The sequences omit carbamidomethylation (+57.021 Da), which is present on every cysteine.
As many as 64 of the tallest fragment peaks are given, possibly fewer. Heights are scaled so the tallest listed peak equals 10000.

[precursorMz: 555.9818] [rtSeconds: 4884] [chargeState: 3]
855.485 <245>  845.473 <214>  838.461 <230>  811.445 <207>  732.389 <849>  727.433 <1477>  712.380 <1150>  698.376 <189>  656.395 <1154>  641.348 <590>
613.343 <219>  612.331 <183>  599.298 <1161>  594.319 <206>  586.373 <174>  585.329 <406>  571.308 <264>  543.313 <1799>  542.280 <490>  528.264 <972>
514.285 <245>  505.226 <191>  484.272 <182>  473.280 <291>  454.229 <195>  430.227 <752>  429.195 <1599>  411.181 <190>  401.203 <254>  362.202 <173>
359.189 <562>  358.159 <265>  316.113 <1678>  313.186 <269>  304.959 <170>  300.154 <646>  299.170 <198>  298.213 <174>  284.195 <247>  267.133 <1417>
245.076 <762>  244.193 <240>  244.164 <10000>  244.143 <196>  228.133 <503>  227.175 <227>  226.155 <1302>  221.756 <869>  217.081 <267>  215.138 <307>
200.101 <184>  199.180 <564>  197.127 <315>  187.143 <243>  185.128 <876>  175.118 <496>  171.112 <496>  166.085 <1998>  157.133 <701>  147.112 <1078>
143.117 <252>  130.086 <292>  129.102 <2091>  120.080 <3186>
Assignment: IN(+0.98)EAIVAVQAIIADPK
Assignment confidence: 0.70
Measured neutral mass: 1664.924 Da
Fragment ions: y1-H2O at 129.102, y1-NH3 at 130.086, int(VA-CO) at 143.117, y1 at 147.112, int(AI-CO) at 157.133, int(VA) at 171.112, int(AI) at 185.128, int(II-CO) at 199.180, int(QA) at 200.101, int(N(+0.98)E-CO) at 217.081, y2-H2O at 226.155, int(II) at 227.175, int(VQ) at 228.133, y2 at 244.164, int(N(+0.98)E) at 245.076, int(AIV) at 284.195, int(AII) at 298.213, int(AVQ) at 299.170, int(IAD) at 300.154, int(QAI) at 313.186, int(N(+0.98)EA) at 316.113, b3 at 358.159, y3 at 359.189, a4 at 401.203, b4-H2O at 411.181, b4 at 429.195, y4 at 430.227, a5 at 514.285, b5 at 542.280, y5 at 543.313, b6 at 641.348, y6 at 656.395, b7 at 712.380, y7 at 727.433, b8 at 811.445, y8-NH3 at 838.461, y8 at 855.485

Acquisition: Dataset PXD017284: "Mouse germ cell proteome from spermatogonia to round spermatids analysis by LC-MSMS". The sample analysed here came from Mus musculus. enzyme=trypsin. Instrument used: Q Exactive HF. Fragmentation used: HCD.